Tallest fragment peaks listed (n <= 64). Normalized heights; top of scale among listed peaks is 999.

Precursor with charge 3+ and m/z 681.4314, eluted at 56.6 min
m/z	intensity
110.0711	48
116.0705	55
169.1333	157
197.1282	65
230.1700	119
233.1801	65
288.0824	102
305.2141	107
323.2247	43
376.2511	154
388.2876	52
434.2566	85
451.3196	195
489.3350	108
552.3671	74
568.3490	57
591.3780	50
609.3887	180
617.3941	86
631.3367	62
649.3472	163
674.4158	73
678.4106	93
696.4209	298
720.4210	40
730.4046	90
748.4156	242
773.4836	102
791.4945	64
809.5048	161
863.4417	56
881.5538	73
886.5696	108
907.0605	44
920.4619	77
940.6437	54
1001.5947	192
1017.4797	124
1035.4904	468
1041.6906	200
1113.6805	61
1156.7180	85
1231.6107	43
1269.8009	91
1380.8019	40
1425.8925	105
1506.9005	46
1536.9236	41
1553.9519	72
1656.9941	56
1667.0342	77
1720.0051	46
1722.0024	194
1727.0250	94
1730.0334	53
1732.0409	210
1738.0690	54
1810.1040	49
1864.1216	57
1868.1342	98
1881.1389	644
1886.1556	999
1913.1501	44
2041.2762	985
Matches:
1. (+304.21)-AIQGVLDTGK(+304.21)K(+304.21) (almost certain)
Molecular formula: C73[13C]21H163N17[15N]6O25 | Intensity explained: 21% | Bond coverage: 9 of 10 | Observed mass: 2041.272 Da
Annotated peaks:
cleaved tag: 305.2141
b1: 376.2511
y1: 451.3196
b2: 489.3350
b3: 617.3941
b4: 674.4158
b5: 773.4836
b6: 886.5696
y3: 940.6437
b7: 1001.5947
y4: 1041.6906
y5: 1156.7180
y6: 1269.8009
y8: 1425.8925
y9-NH3: 1536.9236
y9: 1553.9519
y10: 1667.0342

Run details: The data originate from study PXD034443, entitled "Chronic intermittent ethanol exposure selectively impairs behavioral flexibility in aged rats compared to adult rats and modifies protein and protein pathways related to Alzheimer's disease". The sample is from Rattus norvegicus. Sample details: material: hippocampus; time: young adult (8 weeks old at start); tmt mix: ethanol gavage and water gavage rats; fraction: 16. Proteolysis: trypsin. Instrument of acquisition: Q Exactive HF.